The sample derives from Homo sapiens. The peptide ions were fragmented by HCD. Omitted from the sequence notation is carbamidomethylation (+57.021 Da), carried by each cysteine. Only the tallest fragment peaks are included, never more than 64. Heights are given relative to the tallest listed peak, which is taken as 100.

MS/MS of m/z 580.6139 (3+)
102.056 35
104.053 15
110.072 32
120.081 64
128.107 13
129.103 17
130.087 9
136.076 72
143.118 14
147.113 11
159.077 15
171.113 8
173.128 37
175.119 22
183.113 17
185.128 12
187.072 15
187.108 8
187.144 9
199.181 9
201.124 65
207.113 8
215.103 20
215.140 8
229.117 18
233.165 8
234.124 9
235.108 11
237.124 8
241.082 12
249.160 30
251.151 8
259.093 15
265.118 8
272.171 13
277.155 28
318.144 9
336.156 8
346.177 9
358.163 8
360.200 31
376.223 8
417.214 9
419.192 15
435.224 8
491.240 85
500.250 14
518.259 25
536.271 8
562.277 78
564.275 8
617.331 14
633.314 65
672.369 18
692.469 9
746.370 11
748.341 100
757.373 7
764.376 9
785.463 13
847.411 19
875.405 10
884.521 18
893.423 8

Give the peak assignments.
{"y1": 175.119, "y3": 360.200, "y4": 491.240, "y5": 562.277, "y6": 633.314, "y7": 748.341, "y8": 847.411, "b2": 201.124, "b4": 435.224, "b5": 536.271, "b7": 764.376, "b8": 893.423, "b2-H2O": 183.113, "b3-H2O": 346.177, "b4-H2O": 417.214, "b5-H2O": 518.259, "b6-H2O": 617.331, "b7-H2O": 746.370, "a2": 173.128, "int DA-CO": 159.077, "int DA": 187.072, "int VD-CO": 187.108, "int YA-CO": 207.113, "int VD": 215.103, "int VE": 229.117, "int YA": 235.108, "int TY-CO": 237.124, "int EE-H2O": 241.082, "int EE": 259.093, "int TY": 265.118, "int TYA-H2O": 318.144, "int TYA": 336.156, "int VEE": 358.163, "imm E": 102.056, "imm M": 104.053, "imm Y": 136.076}

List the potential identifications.
VTYATVEEVDAAMNAR
Match probability: 0.99
Other possibilities: none close

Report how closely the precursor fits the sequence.
We calculate m/z 580.6138, so the error is +0.2 ppm.

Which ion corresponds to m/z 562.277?
m/z 562.277 is labelled y5, which refers to the last 5 residues (AMNAR), charge 1+.

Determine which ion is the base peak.
The peak at m/z 748.341 is assigned to y7, which represents the last 7 residues (DAAMNAR), charge 1+.

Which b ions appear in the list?
b2, b4, b5, b7 and b8.